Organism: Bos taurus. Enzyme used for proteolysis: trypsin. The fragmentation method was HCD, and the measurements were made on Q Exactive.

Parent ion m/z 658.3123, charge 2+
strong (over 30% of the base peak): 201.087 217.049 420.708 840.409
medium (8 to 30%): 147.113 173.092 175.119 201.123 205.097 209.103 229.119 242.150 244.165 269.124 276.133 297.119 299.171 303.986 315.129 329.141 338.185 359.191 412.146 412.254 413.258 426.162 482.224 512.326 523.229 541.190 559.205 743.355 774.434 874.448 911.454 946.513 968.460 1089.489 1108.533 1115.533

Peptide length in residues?
13 residues.

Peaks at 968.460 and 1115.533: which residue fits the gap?
The observed gap, 147.073, agrees with the residue mass of phenylalanine (F), 147.068.

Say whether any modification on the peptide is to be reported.
No.

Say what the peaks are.
- y1 +K, 147.113
- y3 +PD, 359.191
- y7, 743.355
- y8 +P, 840.409
- y8 2+, 420.708
- y9 +A, 911.454
- y10 +G, 968.460
- y11 +F, 1115.533
- b2 +AE, 201.087
- a2, 173.092
- int. FG, 205.097
- int. FGA, 276.133
- int. PPTDA, 482.224

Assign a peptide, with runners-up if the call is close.
1. AEFGAPPTDAPDK [99%]